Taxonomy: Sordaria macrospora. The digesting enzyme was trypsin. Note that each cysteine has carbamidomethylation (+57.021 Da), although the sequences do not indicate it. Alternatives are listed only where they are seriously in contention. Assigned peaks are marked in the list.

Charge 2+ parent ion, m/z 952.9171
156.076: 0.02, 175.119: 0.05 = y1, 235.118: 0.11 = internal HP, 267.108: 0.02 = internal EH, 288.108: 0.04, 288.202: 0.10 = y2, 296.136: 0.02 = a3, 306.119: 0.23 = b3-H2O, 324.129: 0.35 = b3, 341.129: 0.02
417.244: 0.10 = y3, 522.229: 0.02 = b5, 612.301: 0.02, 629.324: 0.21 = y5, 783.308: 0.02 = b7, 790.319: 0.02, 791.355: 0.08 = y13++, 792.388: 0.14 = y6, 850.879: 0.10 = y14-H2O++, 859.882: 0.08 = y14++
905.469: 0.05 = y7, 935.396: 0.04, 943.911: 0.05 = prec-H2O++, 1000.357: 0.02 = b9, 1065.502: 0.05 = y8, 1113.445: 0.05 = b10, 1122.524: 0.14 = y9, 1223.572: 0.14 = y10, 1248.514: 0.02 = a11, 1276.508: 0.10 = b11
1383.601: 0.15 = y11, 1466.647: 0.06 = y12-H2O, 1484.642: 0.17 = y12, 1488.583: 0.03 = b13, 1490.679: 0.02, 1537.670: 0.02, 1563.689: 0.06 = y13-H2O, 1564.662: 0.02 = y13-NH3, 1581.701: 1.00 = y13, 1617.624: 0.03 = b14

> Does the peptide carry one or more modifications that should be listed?
None to report.

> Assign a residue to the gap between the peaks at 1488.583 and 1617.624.
Gap: 129.041 | Match: glutamate (E) | Residue mass: 129.043

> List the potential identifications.
GEHPTCTGCIYPDEIR
Probability: 0.99